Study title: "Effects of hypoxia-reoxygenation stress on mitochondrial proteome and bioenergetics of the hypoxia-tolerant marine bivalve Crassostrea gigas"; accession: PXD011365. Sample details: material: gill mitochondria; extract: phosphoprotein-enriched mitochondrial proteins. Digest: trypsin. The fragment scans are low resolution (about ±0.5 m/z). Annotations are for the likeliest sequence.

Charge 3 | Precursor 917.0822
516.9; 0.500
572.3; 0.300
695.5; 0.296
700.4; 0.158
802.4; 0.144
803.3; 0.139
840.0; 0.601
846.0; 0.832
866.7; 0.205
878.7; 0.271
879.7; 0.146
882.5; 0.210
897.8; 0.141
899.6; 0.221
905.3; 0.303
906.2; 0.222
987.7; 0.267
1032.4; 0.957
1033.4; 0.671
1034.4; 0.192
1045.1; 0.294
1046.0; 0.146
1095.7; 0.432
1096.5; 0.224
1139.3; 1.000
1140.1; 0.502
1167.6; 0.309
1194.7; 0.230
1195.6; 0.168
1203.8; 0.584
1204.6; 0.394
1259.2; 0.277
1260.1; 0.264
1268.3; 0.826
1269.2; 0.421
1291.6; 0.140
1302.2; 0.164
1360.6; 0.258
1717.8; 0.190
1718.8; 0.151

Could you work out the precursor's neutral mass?
2748.225 Da, found by subtracting 1.00728 from the m/z and multiplying the difference by 3.

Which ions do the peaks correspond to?
| m/z | ion |
|---|---|
| 1032.4 | y_8 |
| 516.9 | y_8++ |
| 695.5 | y_11++ +VEE |
| 866.7 | y_14++ +RGE |
| 987.7 | y_16++ +EL |
| 1045.1 | y_17++ +D |
| 1095.7 | y_18++ +T |
| 1139.3 | y_19++ +S |
| 1203.8 | y_20++ +E |
| 1268.3 | y_21++ +E |
| 846.0 | y_21+++ |
| 878.7 | y_22+++ +V |
| 905.3 | b_8 |
| 1360.6 | b_12 |
| 1717.8 | b_15 +VEE |
| 1302.2 | b_22++ |
| 1194.7 | y_20-H2O++ |
| 1259.2 | y_21-H2O++ |
| 906.2 | b_8 isotope |
| 1033.4 | y_8 isotope |
| 1718.8 | b_15 isotope |

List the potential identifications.
DVEESTDELRGEVEEPSEEEKWK
ID confidence: near certain
Next best: n/a

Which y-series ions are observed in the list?
y8, y11, y14, y16, y17, y18, y19, y20, y21 and y22.

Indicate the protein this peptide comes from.
Solute carrier family 13 member 3 (A0A8W8KA96), residues 417 to 439; it is shared, with other genes numbering 1.

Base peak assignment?
The m/z 1139.3 peak is y_19++, meaning the last 19 residues (STDELRGEVEEPSEEEKWK), charge 2+.